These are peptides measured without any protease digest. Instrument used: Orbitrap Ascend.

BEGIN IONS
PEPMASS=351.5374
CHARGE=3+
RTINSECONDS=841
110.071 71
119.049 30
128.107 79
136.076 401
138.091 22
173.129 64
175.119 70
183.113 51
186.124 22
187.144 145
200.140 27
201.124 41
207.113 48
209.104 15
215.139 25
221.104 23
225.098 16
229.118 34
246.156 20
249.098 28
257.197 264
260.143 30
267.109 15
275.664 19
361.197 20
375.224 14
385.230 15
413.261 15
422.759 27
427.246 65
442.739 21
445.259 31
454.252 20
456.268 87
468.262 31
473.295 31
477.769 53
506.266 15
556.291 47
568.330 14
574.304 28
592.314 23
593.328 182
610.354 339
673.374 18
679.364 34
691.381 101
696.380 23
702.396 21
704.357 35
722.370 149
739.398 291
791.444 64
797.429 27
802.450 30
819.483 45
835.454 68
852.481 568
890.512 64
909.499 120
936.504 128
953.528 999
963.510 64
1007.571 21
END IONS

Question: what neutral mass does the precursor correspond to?
That works out to 1051.590 Da: (m/z − 1.00728) × 3.

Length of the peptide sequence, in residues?
It contains 9 residues.

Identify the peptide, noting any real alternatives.
VTIEHARAR (99%)

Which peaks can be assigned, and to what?
953.528  y_8
852.481  y_7
610.354  y_5
739.398  y_6
593.328  y_5-NH3
722.370  y_6-NH3
187.144  internal TI-CO
936.504  y_8-NH3
456.268  y_4-NH3
110.071  H immonium
175.119  y_1
835.454  y_7-NH3
173.129  a_2
183.113  b_2-H2O
201.124  b_2
473.295  y_4
468.262  y_8-H2O(2+)
249.098  internal EH-H2O
215.139  internal TI
361.197  y_6-H2O(2+)
246.156  y_2
209.104  internal HA
267.109  internal EH
385.230  y_3-NH3

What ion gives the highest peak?
m/z 953.528: y_8, the last 8 residues (TIEHARAR), charge 1+.

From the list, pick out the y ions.
y1, y2, y4, y5, y6, y7 and y8.

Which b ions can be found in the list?
b2.

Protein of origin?
Serine/arginine-rich splicing factor 5 (SRSF5, Q13243), residues 67 to 75.